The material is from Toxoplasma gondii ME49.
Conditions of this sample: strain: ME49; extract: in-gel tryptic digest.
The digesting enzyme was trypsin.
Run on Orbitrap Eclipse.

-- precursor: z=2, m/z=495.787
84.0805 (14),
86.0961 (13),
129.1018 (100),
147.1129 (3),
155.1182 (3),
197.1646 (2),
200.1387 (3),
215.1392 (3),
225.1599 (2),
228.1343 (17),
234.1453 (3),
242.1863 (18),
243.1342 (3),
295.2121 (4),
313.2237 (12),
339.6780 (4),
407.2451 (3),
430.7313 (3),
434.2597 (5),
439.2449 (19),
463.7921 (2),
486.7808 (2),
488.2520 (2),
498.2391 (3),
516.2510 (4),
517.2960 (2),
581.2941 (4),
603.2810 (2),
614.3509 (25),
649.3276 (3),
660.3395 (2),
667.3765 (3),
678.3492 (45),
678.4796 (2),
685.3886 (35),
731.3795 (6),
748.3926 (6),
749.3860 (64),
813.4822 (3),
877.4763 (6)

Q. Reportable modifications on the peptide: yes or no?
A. Yes. What should be reported: oxidation on M5.

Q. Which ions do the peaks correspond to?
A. 147.1129 = y1 +K, 234.1453 = y2 +S, 434.2597 = y4 +SL, 581.2941 = y5 +M(ox), 678.3492 = y6 +P, 339.6780 = y6^2, 749.3860 = y7 +A, 877.4763 = y8 +K, 439.2449 = y8^2, 242.1863 = b2 +LK, 313.2237 = b3 +A, 129.1018 = y1-H2O, 517.2960 = y5-CH4SO, 614.3509 = y6-CH4SO, 660.3395 = y6-H2O, 685.3886 = y7-CH4SO, 731.3795 = y7-H2O, 813.4822 = y8-CH4SO, 407.2451 = y8-CH4SO^2, 430.7313 = y8-NH3^2, 225.1599 = b2-NH3, 295.2121 = b3-H2O, 486.7808 = p-H2O^2, 200.1387 = KA internal, 84.0805 = imm K-NH3, 86.0961 = imm L/I

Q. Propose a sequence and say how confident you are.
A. LKAPM(ox)SLSK, 0.99

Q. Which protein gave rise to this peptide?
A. Ribosomal protein RPL18 (RPL18, A0A125YRB1), residues 58 to 66.

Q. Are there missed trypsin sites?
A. Uncut after K2; total 1.

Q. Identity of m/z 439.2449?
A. m/z 439.2449 is identified as y8^2, representing the last 8 residues (KAPMSLSK), charge 2+.

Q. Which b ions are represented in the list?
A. b2 and b3.